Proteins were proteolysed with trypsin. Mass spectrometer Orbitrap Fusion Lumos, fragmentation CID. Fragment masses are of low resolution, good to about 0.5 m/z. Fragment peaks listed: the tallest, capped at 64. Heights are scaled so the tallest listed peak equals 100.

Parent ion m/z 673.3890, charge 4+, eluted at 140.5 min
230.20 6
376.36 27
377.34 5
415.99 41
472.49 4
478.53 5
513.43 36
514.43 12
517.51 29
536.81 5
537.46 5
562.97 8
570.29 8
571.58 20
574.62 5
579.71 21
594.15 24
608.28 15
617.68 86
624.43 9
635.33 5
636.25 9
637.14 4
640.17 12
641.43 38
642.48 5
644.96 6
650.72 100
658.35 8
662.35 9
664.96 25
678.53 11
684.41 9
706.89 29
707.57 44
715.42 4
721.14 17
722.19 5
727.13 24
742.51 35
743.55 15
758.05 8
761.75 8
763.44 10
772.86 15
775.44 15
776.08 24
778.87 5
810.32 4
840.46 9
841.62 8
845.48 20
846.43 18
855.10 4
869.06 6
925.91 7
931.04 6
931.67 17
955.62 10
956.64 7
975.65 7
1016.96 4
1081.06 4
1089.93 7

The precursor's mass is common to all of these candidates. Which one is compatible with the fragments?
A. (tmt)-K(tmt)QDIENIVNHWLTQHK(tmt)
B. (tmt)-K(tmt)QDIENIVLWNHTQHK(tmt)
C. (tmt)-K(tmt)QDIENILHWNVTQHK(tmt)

C: (tmt)-K(tmt)QDIENILHWNVTQHK(tmt). How many b and y ions match? 17 for A, 16 for B and 27 for C.

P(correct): 99%
Fragment matches:
376.36	y1
513.43	y2
641.43	y3
742.51	y4
955.62	y6
478.53	y6^2+
571.58	y7^2+
640.17	y8^2+
810.32	y11^2+
931.04	y13^2+
715.42	b2
415.99	b3^2+
472.49	b4^2+
594.15	b6^2+
706.89	b8^2+
775.44	b9^2+
517.51	b9^3+
579.71	b10^3+
617.68	b11^3+
684.41	b13^3+
1089.93	b14^2+
727.13	b14^3+
772.86	b15^3+
624.43	y3-17
650.72	b7^2+ or b12^3+
377.34	y1 iso1
514.43	y2 iso1
642.48	y3 iso1
743.55	y4 iso1
956.64	y6 iso1